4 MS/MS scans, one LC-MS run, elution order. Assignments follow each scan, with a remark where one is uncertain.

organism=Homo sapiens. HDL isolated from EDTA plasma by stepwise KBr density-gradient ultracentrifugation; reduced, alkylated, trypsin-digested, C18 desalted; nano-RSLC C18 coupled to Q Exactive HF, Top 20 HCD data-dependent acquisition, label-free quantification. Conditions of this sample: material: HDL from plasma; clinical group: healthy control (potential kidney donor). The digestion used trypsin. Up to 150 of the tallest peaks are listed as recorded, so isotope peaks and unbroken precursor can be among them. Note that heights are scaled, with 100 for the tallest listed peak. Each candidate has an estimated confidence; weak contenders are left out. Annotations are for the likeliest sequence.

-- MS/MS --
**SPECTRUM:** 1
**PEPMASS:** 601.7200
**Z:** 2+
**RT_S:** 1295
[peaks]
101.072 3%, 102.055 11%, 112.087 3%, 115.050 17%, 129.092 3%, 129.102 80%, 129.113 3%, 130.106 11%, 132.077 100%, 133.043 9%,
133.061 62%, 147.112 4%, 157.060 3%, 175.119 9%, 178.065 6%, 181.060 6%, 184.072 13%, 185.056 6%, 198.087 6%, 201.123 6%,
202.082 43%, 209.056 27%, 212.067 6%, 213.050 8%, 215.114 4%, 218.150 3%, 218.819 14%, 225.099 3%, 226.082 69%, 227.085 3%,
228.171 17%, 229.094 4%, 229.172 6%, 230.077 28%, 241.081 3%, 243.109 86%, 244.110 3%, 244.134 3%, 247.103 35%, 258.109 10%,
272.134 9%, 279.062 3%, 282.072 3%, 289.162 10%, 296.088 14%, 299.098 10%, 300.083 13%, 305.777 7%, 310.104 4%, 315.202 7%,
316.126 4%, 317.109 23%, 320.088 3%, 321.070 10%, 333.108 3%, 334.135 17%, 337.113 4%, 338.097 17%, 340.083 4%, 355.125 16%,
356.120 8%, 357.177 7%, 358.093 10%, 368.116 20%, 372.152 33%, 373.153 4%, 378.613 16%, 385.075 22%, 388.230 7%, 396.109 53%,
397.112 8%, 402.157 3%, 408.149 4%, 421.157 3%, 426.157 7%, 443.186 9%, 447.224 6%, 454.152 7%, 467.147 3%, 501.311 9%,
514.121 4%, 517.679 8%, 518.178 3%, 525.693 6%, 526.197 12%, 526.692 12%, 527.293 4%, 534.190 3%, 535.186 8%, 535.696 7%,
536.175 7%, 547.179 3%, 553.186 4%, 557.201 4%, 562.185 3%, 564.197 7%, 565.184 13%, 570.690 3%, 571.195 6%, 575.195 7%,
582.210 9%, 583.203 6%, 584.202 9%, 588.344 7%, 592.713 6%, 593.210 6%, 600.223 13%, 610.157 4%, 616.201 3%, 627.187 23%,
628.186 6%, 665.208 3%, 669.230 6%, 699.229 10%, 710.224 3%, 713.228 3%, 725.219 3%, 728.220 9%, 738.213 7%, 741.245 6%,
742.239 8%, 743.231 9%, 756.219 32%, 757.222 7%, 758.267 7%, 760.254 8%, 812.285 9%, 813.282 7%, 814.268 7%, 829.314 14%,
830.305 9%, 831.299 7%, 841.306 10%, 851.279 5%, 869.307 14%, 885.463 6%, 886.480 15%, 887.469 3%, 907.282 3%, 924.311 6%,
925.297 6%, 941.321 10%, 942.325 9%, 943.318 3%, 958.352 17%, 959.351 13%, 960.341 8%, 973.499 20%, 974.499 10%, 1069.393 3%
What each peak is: 133.061 y1, 247.103 y2, 334.135 y3, 447.224 y4, 960.341 y8, 243.109 b2, 396.109 b3, 467.147 b4, 627.187 b5, 756.219 b6, 869.307 b7, 115.050 y1-H2O, 229.094 y2-H2O, 230.077 y2-NH3, 316.126 y3-H2O, 317.109 y3-NH3, 225.099 b2-H2O, 226.082 b2-NH3, 610.157 b5-NH3, 738.213 b6-H2O, 851.279 b7-H2O, 215.114 a2, 368.116 a3, 728.220 a6, 841.306 a7, 592.713 p-H2O^2+, 385.075 internal-E(al)AC(cam), 514.121 internal-E(al)AC(cam)E, 101.072 imm. Q, 102.055 imm. E, 133.043 imm. C(cam), 227.085 b2-NH3 isotope, 244.110 b2 isotope, 397.112 b3 isotope, 593.210 p-H2O^2+ isotope, 628.186 b5 isotope, 757.222 b6 isotope
Peptide call: NQEAC(cam)ELSNN plus an aluminium ion in place of three protons (+23.958 Da), site not determined
Posterior probability: 90%
Also possible: none in contention
Species: Homo sapiens

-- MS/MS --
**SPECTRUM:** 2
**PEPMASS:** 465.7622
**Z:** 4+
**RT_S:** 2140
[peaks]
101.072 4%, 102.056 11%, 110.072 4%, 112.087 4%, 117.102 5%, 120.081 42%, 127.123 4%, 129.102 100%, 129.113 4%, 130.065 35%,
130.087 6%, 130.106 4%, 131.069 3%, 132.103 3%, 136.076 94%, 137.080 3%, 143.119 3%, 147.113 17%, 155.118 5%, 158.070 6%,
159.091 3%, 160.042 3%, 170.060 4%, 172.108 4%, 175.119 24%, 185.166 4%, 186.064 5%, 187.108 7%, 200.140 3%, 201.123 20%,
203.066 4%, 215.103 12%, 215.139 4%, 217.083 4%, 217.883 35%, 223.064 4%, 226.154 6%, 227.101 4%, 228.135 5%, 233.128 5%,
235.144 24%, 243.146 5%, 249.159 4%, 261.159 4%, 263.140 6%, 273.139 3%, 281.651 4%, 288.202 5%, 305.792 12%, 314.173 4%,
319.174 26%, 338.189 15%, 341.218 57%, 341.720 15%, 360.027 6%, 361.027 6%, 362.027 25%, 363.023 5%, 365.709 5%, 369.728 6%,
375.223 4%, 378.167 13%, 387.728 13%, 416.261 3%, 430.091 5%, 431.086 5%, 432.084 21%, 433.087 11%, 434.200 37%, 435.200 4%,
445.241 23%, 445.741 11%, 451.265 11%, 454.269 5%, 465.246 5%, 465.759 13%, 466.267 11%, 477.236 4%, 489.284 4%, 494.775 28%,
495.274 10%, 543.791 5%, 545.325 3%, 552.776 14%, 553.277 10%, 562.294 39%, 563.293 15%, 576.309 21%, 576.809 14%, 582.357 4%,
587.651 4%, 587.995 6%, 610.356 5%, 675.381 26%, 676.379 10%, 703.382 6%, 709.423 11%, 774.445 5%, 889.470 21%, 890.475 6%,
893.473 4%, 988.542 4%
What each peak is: 175.119 y1, 319.174 y3, 434.200 y4, 562.294 y5, 281.651 y5^2+, 675.381 y6, 338.189 y6^2+, 774.445 y7, 387.728 y7^2+, 889.470 y8, 445.241 y8^2+, 988.542 y9, 494.775 y9^2+, 576.309 y10^2+, 587.651 y16^3+, 610.356 b6, 709.423 b7, 543.791 b10^2+, 273.139 y5-NH3^2+, 582.357 a6, 465.759 p^4+, 314.173 internal-VDV, 378.167 internal-YVD, 477.236 internal-VYVD, 112.087 imm. R-NH3, 129.113 imm. R, 136.076 imm. Y, 137.080 imm. Y isotope, 435.200 y4 isotope, 445.741 y8^2+ isotope, 495.274 y9^2+ isotope, 563.293 y5 isotope, 576.809 y10^2+ isotope, 676.379 y6 isotope, 890.475 y8 isotope
Peptide call: VKD(-h2o)LATVYVDVLKDSGR
Posterior probability: 45%
Also possible: VKDLAT(-h2o)VYVDVLKDSGR 40%
Too few site-determining ions to place the modification firmly.
Species: Homo sapiens

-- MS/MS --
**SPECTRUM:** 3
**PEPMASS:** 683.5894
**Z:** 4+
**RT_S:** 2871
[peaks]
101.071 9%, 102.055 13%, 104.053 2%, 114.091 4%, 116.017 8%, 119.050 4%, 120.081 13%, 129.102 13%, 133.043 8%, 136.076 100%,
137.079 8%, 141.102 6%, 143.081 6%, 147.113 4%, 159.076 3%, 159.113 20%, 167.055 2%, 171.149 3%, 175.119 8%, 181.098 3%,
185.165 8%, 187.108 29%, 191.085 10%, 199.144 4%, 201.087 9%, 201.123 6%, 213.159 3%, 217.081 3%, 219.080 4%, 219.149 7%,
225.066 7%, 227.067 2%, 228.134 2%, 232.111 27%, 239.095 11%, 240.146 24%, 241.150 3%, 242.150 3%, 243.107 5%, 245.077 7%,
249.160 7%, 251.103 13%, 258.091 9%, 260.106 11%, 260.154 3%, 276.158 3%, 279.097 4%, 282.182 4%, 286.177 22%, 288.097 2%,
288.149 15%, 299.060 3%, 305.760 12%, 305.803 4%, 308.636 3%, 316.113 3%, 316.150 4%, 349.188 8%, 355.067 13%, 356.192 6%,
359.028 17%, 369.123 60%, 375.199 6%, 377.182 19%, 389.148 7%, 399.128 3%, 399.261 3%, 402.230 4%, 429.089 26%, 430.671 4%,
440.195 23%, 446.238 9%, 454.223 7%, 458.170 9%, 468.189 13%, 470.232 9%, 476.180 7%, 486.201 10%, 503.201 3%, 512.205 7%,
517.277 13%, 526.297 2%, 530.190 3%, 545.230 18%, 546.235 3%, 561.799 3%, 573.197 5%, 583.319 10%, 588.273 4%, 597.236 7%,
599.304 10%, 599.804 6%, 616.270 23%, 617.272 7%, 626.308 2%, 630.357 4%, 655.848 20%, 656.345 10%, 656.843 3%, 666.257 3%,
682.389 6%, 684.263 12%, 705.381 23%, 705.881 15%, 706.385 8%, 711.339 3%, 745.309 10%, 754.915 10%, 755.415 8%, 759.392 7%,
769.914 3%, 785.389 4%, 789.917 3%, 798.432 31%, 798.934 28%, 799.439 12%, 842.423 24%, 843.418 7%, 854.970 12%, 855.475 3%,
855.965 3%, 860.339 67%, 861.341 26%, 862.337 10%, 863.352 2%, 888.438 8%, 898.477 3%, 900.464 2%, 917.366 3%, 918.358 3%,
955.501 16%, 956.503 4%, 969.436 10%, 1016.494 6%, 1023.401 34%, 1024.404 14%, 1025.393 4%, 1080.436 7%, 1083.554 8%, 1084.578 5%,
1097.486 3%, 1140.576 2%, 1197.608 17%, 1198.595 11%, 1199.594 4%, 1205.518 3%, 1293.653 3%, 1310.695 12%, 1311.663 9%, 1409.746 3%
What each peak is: 147.113 y1, 470.232 y3, 583.319 y4, 228.134 y5^3+, 842.423 y6, 955.501 y7, 1083.554 y8, 1197.608 y9, 599.304 y9^2+, 1310.695 y10, 655.848 y10^2+, 1409.746 y11, 705.381 y11^2+, 754.915 y12^2+, 798.432 y13^2+, 854.970 y14^2+, 288.149 b2, 545.230 b4, 616.270 b5, 308.636 b5^2+, 745.309 b6, 860.339 b7, 430.671 b7^2+, 1023.401 b8, 512.205 b8^2+, 711.339 b12^2+, 129.102 y1-H2O, 316.150 y2-NH3, 1293.653 y10-NH3, 789.917 y13-NH3^2+, 503.201 b8-H2O^2+, 1205.518 b10-H2O, 260.154 a2, 588.273 a5, 159.113 internal-SV-CO, 171.149 internal-VV-CO, 185.165 internal-VL-CO, 187.108 internal-SV, 199.144 internal-VV, 201.087 internal-AE, 201.123 internal-LS, 213.159 internal-VL, 217.081 internal-ED-CO, 227.067 internal-ED-H2O, 232.111 internal-C(cam)V-CO, 242.150 internal-QL, 243.107 internal-NQ, 245.077 internal-ED, 251.103 internal-DY-CO, 258.091 internal-PC(cam), 260.106 internal-C(cam)V, 279.097 internal-DY, 286.177 internal-SVV, 316.113 internal-AED, 356.192 internal-LNQ, 399.261 internal-LSVV, 458.170 internal-PC(cam)AE, 573.197 internal-PC(cam)AED, 101.071 imm. Q, 102.055 imm. E, 104.053 imm. M, 133.043 imm. C(cam), 136.076 imm. Y, 137.079 imm. Y isotope, 546.235 b4 isotope, 599.804 y9^2+ isotope, 617.272 b5 isotope, 656.345 y10^2+ isotope, 656.843 y10^2+ 2nd isotope, 705.881 y11^2+ isotope, 706.385 y11^2+ 2nd isotope, 755.415 y12^2+ isotope, 798.934 y13^2+ isotope, 799.439 y13^2+ 2nd isotope, 855.475 y14^2+ isotope, 861.341 b7 isotope, 862.337 b7 2nd isotope, 956.503 y7 isotope, 1024.404 b8 isotope
Peptide call: RMPC(cam)AEDYLSVVLNQLC(cam)VLHE(cam)K
Posterior probability: 40%
Also possible: RMPC(cam)AEDYLSVVLNQLC(cam)VLH(cam)EK 35%
Too few site-determining ions to place the modification firmly.

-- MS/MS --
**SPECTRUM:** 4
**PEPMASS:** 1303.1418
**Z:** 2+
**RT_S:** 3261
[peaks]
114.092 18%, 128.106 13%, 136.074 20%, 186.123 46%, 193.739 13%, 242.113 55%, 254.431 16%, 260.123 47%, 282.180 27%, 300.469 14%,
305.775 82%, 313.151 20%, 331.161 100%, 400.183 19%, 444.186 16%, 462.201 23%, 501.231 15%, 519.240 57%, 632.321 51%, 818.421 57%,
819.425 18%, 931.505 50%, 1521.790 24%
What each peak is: 519.240 y4, 632.321 y5, 818.421 y7, 931.505 y8, 1521.790 y13, 260.123 b3, 331.161 b4, 462.201 b5, 501.231 y4-H2O, 242.113 b3-H2O, 313.151 b4-H2O, 444.186 b5-H2O, 136.074 imm. Y, 819.425 y7 isotope
Peptide call: STAAMSTYTGIFTDQVLSVLK(cam)GEE
Posterior probability: 15%
Also possible: STAAMSTYTGIFTDQVLSVLKGE(cam)E 10%; STAAMSTYTGIFTDQVLSVLKGEE(cam) 10%
Too few site-determining ions to place the modification firmly.